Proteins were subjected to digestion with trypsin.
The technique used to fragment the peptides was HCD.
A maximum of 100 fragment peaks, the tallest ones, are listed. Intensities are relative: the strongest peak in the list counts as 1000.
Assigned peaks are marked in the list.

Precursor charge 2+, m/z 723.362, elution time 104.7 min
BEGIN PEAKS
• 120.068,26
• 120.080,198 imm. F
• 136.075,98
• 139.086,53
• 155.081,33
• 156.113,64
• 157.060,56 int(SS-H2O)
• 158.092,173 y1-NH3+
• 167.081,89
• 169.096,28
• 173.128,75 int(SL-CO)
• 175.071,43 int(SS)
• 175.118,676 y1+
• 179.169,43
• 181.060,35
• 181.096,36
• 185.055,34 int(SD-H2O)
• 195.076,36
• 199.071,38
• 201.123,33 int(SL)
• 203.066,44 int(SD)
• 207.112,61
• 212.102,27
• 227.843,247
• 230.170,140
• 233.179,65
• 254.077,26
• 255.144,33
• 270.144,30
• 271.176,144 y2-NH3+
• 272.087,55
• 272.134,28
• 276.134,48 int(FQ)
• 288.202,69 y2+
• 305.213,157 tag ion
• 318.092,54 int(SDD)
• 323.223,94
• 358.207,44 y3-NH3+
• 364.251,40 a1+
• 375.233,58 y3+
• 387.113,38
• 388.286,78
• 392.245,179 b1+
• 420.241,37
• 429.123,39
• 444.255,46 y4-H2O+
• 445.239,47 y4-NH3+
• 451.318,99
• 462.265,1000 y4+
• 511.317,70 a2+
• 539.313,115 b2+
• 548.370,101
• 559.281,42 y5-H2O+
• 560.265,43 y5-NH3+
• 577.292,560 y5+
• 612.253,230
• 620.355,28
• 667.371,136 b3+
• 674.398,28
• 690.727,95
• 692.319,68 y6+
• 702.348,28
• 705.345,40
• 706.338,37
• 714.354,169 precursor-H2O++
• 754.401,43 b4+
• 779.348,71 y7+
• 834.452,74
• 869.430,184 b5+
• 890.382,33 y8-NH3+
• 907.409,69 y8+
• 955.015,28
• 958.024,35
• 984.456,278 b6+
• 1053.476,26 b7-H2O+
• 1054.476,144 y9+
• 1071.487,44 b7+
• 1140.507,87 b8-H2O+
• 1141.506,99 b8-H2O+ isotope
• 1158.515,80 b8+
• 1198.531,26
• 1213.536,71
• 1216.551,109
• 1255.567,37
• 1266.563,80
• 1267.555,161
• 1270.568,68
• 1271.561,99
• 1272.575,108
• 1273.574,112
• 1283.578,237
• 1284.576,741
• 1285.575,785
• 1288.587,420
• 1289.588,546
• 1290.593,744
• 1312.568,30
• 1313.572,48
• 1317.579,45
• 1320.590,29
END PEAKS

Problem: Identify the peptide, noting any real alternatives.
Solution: [TMTpro]-SFQSDDSSLR [99%]